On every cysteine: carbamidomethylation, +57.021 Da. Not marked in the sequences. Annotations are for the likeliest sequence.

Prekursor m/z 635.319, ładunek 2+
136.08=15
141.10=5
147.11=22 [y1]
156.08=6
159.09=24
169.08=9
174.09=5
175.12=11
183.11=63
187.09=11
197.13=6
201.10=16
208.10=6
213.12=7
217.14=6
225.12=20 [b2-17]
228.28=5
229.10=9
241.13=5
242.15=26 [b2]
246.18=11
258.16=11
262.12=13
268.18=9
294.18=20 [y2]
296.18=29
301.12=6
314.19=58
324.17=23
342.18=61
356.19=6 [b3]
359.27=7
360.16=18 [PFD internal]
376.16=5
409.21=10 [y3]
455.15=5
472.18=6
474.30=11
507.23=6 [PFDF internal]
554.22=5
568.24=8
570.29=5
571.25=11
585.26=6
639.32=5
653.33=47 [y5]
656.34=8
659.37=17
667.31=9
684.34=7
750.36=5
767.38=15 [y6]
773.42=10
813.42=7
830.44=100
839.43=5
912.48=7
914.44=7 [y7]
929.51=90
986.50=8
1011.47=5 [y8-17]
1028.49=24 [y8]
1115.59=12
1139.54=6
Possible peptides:
* LQNFNPFDFK (99%)
Mods: none
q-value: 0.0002
Source protein: Uncharacterized protein (A0A8R1WRE3)
Precursor neutral mass: 1268.623 Da
Stretches of unproven order: L1-Q2, P6-F7

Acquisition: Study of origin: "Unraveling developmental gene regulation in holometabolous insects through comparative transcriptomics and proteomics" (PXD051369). Organism: Bombyx mori. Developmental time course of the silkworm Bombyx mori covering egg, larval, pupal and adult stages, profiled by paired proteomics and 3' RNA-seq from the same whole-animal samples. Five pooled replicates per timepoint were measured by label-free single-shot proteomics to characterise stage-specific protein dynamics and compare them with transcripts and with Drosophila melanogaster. The peptides come from proteins digested with trypsin. Spectra were acquired by HCD fragmentation; the instrument was Orbitrap Exploris 480.